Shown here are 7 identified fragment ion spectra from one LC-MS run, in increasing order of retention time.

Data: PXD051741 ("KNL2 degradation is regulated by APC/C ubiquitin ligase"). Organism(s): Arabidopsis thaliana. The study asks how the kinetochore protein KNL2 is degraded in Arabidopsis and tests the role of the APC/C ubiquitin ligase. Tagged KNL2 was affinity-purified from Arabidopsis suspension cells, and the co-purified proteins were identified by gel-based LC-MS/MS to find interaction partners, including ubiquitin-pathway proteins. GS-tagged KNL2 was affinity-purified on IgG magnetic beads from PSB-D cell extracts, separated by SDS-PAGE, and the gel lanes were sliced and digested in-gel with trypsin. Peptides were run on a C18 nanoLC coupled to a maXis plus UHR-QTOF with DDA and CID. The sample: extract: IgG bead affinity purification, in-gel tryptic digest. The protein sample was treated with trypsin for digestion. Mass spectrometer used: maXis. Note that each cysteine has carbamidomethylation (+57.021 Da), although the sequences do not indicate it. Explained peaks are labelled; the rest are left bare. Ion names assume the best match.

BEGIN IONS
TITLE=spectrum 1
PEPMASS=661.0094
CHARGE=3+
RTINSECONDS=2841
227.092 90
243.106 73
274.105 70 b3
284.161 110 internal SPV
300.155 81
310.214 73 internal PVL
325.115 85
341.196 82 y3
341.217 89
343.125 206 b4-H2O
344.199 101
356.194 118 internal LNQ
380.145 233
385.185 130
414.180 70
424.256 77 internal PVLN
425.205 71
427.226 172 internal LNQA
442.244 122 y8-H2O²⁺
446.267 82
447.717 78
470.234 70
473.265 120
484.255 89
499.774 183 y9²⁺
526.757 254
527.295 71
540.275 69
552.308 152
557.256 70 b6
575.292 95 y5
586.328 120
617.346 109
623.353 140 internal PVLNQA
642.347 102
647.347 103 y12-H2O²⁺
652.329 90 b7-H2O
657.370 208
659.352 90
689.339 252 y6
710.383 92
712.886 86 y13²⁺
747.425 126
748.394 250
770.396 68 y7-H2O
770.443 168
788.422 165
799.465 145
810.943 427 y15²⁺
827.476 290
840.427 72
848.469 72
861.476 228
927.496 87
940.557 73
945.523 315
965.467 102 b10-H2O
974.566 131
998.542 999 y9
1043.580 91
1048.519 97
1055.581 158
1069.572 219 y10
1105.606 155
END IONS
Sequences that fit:
* DGTSPVLNQAPLVNFSGHK [fairly confident, 90%]
Modifications: none; Matched intensity: 42%; Backbone bonds with an ion: 8 of 18; Precursor neutral mass: 1980.006 Da

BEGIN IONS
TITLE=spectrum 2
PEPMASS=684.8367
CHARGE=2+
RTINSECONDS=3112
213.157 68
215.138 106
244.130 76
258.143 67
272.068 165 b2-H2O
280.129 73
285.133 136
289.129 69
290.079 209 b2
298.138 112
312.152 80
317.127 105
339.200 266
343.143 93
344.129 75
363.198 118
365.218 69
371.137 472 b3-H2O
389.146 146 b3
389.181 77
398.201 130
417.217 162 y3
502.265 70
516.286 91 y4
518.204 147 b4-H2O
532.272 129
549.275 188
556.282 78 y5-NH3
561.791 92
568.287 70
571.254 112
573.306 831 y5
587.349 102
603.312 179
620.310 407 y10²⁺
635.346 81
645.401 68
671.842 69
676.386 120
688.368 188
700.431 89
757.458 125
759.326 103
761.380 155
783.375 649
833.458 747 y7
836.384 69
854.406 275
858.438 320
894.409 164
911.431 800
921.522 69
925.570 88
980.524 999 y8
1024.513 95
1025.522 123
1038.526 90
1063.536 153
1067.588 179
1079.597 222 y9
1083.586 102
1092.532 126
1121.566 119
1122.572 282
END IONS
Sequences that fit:
* ECVFFLGVNQR [fairly confident, 90%]
Modifications: only the fixed ones; Matched intensity: 39%; Backbone bonds with an ion: 7 of 10; Precursor neutral mass: 1367.659 Da

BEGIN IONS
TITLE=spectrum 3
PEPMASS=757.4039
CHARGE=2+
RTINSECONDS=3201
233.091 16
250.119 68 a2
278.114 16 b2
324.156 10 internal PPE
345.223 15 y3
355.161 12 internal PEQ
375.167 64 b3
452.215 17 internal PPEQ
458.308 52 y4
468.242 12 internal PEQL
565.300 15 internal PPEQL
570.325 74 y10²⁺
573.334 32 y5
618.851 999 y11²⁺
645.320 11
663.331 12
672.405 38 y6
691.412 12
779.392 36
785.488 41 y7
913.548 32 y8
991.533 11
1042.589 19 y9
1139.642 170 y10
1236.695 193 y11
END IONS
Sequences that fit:
* NYPPEQLVDIVAR [confident, 99%]
Modifications: none; Matched intensity: 95%; Backbone bonds with an ion: 9 of 12; Precursor neutral mass: 1512.793 Da

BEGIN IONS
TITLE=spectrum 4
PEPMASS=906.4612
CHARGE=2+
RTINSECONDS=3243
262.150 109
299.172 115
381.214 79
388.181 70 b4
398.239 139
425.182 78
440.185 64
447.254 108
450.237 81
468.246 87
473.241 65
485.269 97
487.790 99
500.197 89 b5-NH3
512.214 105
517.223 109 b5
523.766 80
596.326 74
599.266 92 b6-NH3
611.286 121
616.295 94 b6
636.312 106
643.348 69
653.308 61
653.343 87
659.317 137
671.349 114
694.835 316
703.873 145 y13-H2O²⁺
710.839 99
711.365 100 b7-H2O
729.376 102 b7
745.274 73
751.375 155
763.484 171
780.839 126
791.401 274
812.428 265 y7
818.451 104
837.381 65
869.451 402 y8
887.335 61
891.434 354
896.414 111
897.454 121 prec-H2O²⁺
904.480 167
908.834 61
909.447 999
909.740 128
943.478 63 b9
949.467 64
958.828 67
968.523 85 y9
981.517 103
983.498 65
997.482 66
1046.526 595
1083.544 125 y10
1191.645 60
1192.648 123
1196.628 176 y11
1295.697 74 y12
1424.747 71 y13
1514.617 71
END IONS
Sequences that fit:
* QSTAEVIDVGPPADWVK [fairly confident, 90%]
Modifications: none; Matched intensity: 25%; Backbone bonds with an ion: 7 of 16; Precursor neutral mass: 1810.908 Da

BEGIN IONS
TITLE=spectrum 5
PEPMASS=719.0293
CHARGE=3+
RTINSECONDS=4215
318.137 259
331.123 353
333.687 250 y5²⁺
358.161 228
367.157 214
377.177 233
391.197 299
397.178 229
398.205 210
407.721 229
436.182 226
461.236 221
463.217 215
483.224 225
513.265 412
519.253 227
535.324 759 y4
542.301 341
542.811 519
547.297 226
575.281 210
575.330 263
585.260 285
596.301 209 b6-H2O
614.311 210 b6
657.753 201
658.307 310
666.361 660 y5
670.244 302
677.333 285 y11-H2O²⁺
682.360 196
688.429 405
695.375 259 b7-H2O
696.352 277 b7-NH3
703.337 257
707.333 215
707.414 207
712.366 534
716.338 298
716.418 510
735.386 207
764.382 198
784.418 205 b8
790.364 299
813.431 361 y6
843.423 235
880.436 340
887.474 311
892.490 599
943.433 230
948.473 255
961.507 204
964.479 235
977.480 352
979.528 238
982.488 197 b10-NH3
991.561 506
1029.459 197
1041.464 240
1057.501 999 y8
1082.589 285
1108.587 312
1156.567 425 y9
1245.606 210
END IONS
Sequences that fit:
* SILEGNVAQSVDEFMFLQK [fairly confident, 90%]
Modifications: none; Matched intensity: 26%; Backbone bonds with an ion: 7 of 18; Precursor neutral mass: 2154.066 Da

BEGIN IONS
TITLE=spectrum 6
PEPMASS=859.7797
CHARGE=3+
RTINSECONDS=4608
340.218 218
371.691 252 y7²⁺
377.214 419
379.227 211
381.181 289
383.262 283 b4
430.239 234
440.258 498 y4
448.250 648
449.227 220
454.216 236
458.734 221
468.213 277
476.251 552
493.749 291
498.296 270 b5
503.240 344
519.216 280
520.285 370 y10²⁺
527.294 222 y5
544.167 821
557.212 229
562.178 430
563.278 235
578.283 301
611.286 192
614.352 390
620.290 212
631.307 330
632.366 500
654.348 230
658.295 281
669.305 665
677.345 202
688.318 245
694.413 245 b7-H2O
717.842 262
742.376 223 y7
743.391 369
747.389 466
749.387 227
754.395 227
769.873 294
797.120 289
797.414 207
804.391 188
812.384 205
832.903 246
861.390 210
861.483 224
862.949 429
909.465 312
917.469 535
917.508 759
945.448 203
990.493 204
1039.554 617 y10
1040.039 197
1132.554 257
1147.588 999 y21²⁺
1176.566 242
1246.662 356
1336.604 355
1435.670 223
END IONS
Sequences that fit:
* VALVDTLTDFFTQSPSLSQSPPAR [fairly confident, 90%]
Modifications: none; Matched intensity: 19%; Backbone bonds with an ion: 7 of 23; Precursor neutral mass: 2576.317 Da

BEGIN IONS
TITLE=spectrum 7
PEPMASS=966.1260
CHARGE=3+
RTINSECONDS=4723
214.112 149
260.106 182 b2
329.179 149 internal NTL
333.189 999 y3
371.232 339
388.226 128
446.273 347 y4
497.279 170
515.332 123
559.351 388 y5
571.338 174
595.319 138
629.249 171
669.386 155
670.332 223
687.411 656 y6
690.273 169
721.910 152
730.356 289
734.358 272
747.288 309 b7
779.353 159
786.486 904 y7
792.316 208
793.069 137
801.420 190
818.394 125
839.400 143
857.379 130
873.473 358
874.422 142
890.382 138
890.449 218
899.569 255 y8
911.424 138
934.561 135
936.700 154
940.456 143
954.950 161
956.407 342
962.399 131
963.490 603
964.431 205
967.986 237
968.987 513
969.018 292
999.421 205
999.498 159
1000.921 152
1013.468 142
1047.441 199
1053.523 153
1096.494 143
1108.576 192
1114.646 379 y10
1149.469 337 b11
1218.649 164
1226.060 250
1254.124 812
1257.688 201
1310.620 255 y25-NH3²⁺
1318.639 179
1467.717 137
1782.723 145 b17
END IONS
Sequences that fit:
* MQPTSSDSSEVSNSMDVNTLVQLLTGR [fairly confident, 90%]
Modifications: none; Matched intensity: 33%; Backbone bonds with an ion: 10 of 26; Precursor neutral mass: 2895.356 Da